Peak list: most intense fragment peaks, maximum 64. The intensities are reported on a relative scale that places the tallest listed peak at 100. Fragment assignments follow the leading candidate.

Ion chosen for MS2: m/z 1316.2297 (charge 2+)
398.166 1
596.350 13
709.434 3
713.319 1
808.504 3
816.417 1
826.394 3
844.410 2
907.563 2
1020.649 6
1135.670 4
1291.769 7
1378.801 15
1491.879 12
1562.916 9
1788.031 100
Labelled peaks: y(6) (596.350) | y(7) (709.434) | y(8) (808.504) | y(9) (907.563) | y(10) (1020.649) | y(11) (1135.670) | y(13) (1291.769) | y(14) (1378.801) | y(15) (1491.879) | y(16) (1562.916) | y(18) (1788.031) | b(8) (844.410) | b(7)-H2O (713.319) | b(8)-H2O (826.394) | a(8) (816.417) | internal-GPDQ (398.166)
Leading candidate: GYLGPDQLPQALSGVDLVVIPAGVPR
Match probability: 0.90
PTMs: none
Molecular formula: C120H195N31O35
Calculated monoisotopic mass: 2630.4432 Da
Precursor error: +0.6 ppm
Intensity explained: 100%
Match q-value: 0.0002
Protein: Malate dehydrogenase (PPAR00522_LOCUS4260, A0A6U0UL10)
Precursor neutral mass: 2630.445 Da
Residues whose order the peaks leave open: G1-L8, P9-Q10, G14-V15, P21-R26

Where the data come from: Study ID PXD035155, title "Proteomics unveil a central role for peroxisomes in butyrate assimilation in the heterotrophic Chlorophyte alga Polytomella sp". Sampled organism(s): Polytomella sp. SAG 198.80. Sample details: strain: SAG 198.80; material: cells; medium: HBP medium with butyrate (1 gC/L); time: exponential growth phase. The proteins had been digested by trypsin. These spectra were measured on Q Exactive HF.